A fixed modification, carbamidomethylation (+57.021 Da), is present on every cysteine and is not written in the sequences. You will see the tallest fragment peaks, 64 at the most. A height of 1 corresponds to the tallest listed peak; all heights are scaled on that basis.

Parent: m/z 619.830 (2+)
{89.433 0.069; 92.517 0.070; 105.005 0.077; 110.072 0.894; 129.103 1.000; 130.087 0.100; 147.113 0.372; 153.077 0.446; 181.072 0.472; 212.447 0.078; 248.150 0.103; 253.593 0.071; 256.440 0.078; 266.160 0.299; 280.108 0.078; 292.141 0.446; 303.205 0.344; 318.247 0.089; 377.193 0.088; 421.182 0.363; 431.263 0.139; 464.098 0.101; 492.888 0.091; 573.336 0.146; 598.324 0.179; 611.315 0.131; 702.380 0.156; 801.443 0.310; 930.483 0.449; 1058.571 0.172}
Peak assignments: 147.113 (y1 +K), 303.205 (y3 +GV), 431.263 (y4 +Q), 573.336 (y6 +AA), 702.380 (y7 +E), 801.443 (y8 +V), 930.483 (y9 +E), 181.072 (b1 +(carb)-H), 129.103 (y1-H2O), 130.087 (y1-NH3), 292.141 (b2-NH3), 421.182 (b3-NH3), 153.077 (a1), 611.315 (prec-NH3^2), 110.072 (immonium H)
Sequence: (carb)-HKEVEAAQGVK
Chance of being right: 99%
Other contenders: -
PTMs: carbamylation on the N-terminus
Calculated monoisotopic mass: 1237.6415 Da
Protein: Eukaryotic translation initiation factor 5B (EIF5B, O60841)
Order taken from the database: G9-V10

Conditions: Sample: Homo sapiens. Digest: trypsin. Fragmentation technique: HCD.